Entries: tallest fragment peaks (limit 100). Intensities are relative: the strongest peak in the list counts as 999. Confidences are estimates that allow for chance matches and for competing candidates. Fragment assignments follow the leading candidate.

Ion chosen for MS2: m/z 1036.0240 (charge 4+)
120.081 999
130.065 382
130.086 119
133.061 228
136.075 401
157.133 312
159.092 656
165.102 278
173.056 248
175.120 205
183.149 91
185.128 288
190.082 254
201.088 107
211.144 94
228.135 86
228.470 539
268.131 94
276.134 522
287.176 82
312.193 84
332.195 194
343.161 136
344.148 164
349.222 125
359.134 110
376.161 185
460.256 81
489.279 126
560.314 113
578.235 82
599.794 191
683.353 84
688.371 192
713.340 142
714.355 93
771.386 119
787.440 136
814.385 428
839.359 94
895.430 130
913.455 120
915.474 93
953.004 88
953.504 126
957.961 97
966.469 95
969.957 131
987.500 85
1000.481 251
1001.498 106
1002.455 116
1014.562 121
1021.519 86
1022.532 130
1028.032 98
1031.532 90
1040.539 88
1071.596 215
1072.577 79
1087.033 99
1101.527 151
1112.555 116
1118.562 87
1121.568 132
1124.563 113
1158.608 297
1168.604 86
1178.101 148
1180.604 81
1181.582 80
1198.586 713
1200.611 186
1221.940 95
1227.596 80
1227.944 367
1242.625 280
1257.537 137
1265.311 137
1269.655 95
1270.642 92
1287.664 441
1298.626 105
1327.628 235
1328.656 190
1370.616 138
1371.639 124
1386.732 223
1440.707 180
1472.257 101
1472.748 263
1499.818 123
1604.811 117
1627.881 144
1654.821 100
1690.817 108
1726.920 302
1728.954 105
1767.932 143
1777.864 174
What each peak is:
120.081 Imm-F
136.075 Imm-Y
157.133 a2+
175.120 y1+
185.128 b2+
312.193 int(PLT)
332.195 b3+
343.161 int(TPGS)
376.161 int(NFN)
460.256 b4+
599.794 y10++
713.340 y5+
714.355 y18+++
814.385 y6+
895.430 y7-H2O+
913.455 y7+
957.961 y16++
1000.481 y8+
1031.532 parent-H2O++++
1101.527 y9+
1168.604 y20-H2O++
1181.582 b32+++
1198.586 y10+
1227.944 y32+++
1269.655 b23++
1270.642 y33+++
1327.628 y11+
1440.707 y12+
1472.257 b26++
1472.748 b26++ isotope
1690.817 y14+
1777.864 y15+
Sequence: ALFQPLTPGSREFEDVVNILHSSYLEPTSVTNFNYR
Estimated confidence: very strong
Next best: none
Modified residues: none
Elemental formula: C188H282N48O58
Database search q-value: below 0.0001
Protein's organism: Homo sapiens
Precursor neutral mass: 4140.067 Da

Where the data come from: Taxon: Homo sapiens. Sample details: strain: HEK-293T; material: nuclear extract; extract: mNeonGreen-Trap immunoprecipitation. Digest: trypsin. Instrument: Orbitrap Exploris 480 (fragmentation by HCD).